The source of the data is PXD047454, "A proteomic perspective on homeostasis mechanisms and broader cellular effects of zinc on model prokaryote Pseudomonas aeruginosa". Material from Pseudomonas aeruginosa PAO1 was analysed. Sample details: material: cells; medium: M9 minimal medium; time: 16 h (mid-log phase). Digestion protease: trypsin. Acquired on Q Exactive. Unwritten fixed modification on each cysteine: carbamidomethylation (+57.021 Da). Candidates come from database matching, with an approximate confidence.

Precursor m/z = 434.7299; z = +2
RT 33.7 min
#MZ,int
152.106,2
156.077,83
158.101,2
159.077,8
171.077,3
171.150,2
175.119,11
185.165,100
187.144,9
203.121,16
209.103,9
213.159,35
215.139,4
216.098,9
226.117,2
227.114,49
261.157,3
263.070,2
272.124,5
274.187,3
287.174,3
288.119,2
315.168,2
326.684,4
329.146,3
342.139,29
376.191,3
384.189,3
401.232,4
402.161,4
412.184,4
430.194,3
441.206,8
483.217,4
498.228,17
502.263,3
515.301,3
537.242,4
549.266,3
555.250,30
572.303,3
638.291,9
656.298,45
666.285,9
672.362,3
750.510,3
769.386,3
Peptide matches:
* VLTGGVDAH [secure, 99%]
Formula: C37H61N11O13 | Matched intensity: 82% | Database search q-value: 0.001 | Organism: Pseudomonas aeruginosa | Precursor neutral mass: 867.445 Da | Specificity: one end was not made by the enzyme | Order not fixed by the main ion series: none
Peak identities: a2 = 185.165, y1 = 156.077, y2 = 227.114, y7 = 656.298, b2 = 213.159, y6 = 555.250, y3 = 342.139, y5 = 498.228, TGG internal = 216.098, y2-H2O = 209.103, y7-H2O = 638.291, LT-CO internal = 187.144, y4 = 441.206, TG internal = 159.077, GVD internal = 272.124, y6-H2O = 537.242, LT internal = 215.139, y8 = 769.386, GGVD internal = 329.146, y8-H2O 2+ = 376.191, TGGV internal = 315.168